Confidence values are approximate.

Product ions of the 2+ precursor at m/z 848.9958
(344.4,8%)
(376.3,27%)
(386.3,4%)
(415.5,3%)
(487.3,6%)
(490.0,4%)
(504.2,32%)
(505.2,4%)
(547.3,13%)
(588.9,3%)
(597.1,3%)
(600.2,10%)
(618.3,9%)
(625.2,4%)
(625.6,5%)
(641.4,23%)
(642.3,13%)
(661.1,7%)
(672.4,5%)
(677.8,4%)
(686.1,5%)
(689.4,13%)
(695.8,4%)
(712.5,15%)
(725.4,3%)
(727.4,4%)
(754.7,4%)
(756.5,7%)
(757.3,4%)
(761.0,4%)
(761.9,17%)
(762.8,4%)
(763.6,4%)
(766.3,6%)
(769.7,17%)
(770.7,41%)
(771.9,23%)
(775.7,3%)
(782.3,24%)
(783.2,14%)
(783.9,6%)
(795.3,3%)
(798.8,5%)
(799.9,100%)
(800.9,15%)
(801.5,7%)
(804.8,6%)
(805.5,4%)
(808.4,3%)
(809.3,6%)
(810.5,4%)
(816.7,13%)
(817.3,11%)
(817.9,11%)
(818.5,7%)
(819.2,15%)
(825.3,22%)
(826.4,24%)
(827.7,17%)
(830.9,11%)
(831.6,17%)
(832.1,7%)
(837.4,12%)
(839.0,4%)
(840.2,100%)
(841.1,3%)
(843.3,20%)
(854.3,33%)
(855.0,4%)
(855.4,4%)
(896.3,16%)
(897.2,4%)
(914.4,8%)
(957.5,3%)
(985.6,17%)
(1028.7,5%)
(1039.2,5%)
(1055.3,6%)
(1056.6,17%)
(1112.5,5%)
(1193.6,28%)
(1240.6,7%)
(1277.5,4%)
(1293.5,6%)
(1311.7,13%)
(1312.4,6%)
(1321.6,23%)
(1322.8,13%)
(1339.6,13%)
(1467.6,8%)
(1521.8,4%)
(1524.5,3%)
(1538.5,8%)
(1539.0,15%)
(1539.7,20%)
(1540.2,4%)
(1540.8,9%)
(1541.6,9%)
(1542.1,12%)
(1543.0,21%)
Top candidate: (tmt)-RAQSELAAHQK(tmt)
Est. probability: 0.99
Modifications: a TMT 6/10/11-plex tag on the N-terminus and a TMT 6/10/11-plex tag on K11
Monoisotopic mass: 1695.9786 Da
Mass error: -0.9 ppm
Bond coverage: 10 of 10
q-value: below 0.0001
Source protein: Proteasome subunit alpha type-1 (Psma1, Q9R1P4)
Location: 51-61
Species: Mus musculus
Observed mass: 1695.977 Da
Peak annotations: 376.3 y1, 504.2 y2, 641.4 y3, 712.5 y4, 1112.5 y8, 1240.6 y9, 1311.7 y10, 386.3 b1, 672.4 b4, 801.5 b5, 914.4 b6, 985.6 b7, 1056.6 b8, 1193.6 b9, 1321.6 b10, 487.3 y2-NH3, 957.5 a7, 896.3 y6 or b6-H2O, 840.2 parent-H2O++, 505.2 y2 iso1, 1322.8 b10 iso1

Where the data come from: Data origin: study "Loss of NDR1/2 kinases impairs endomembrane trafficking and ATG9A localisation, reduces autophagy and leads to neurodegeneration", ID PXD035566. The sample derives from Mus musculus. The sample: strain: C57BL/6J background; material: hippocampus; time: postnatal day 20; extract: total proteome (phospho-enrichment flow-through), high-pH reversed-phase fraction; tmt mix: 5 control and 5 Ndr1/2 double knockout hippocampi; fraction: high-pH fraction 4. Digested with trypsin. Run on Orbitrap Eclipse, fragmented with CID. The fragment scans are low resolution (about ±0.5 m/z).